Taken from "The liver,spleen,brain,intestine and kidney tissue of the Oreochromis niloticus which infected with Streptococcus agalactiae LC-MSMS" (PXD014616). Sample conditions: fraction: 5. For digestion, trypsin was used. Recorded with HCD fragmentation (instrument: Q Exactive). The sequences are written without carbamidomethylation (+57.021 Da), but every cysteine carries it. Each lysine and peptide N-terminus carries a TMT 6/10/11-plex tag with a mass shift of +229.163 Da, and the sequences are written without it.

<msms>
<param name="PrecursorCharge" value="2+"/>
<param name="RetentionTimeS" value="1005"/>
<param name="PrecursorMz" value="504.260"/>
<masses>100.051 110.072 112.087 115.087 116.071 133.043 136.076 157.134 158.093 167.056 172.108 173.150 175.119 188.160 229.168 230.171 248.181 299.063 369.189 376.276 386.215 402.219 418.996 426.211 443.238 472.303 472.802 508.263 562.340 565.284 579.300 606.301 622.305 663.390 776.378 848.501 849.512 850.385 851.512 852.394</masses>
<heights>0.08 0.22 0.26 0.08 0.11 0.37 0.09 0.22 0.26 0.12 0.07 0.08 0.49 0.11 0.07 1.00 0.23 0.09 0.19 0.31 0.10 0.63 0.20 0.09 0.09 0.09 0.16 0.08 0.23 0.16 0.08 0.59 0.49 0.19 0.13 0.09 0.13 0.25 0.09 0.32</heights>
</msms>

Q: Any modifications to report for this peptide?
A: Nope.

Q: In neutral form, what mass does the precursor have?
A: 1006.505 Da, from (m/z − 1.00728) × 2.

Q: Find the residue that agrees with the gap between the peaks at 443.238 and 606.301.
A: The observed gap, 163.063, agrees with the residue mass of tyrosine (Y), 163.063.

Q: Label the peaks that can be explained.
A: 112.09 (R-NH3 immonium) | 136.08 (Y immonium) | 158.09 (y1-NH3) | 175.12 (y1) | 230.17 (tag ion) | 369.19 (y4-NH3) | 386.22 (y4) | 402.22 (b2) | 426.21 (y5-NH3) | 443.24 (y5) | 565.28 (b3) | 606.30 (y6) | 622.31 (b4) | 776.38 (b6)

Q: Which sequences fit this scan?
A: GDYGPGGR, 0.99

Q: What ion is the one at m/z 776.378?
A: The peak at m/z 776.378 is b6: the first 6 residues (GDYGPG), charge 1+.